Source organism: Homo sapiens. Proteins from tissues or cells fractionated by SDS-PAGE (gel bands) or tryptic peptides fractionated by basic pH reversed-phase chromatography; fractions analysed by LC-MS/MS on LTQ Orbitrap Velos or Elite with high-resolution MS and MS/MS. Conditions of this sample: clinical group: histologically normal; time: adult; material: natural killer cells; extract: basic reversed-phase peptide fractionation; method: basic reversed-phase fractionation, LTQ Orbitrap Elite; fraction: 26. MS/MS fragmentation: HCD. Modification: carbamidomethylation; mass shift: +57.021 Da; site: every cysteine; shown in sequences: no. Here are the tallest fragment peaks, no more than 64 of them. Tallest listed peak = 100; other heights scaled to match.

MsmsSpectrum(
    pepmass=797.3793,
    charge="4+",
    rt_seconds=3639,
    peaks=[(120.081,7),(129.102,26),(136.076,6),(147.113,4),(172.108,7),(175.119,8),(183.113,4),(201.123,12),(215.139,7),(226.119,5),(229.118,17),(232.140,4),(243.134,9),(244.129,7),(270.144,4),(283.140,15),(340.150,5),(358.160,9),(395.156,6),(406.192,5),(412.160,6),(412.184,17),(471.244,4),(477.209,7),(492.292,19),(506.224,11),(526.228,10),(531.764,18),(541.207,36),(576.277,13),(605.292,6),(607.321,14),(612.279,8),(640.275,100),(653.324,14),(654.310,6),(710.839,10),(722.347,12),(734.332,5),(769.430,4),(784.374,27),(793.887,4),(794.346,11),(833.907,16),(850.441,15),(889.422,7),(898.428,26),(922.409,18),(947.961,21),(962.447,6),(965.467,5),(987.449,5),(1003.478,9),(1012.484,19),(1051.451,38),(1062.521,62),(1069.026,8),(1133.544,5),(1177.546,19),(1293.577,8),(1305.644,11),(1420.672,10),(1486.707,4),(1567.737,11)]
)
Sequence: [Carbamyl]-MVHEVPGQEIEVEVFDKDPDKDDFLGR (almost certain)
PTMs: carbamylation on the N-terminus
Calculated monoisotopic mass: 3185.4975 Da
Precursor mass error: -3.0 ppm
Organism: Homo sapiens
Observed mass: 3185.488 Da
Order not shown by the fragments: M1-Q8, F24-L25
Peak assignments:
175.119  y1
232.140  y2
492.292  y4
607.321  y5
722.347  y6
850.441  y7
965.467  y8
1062.521  y9
531.764  y9²⁺
1177.546  y10
1305.644  y11
653.324  y11²⁺
1420.672  y12
710.839  y12²⁺
1567.737  y13
784.374  y13²⁺
833.907  y14²⁺
898.428  y15²⁺
947.961  y16²⁺
1012.484  y17²⁺
1069.026  y18²⁺
1133.544  y19²⁺
889.422  y15-H2O²⁺
1003.478  y17-H2O²⁺
201.123  int. EV-CO
215.139  int. EI-CO
229.118  int. EV
243.134  int. EI
244.129  int. DK
283.140  int. PGQ
340.150  int. EVE-H2O
358.160  int. EVE
412.184  int. PGQE
471.244  int. EIEV
506.224  int. FDKD
654.310  int. PGQEIE
120.081  imm(F)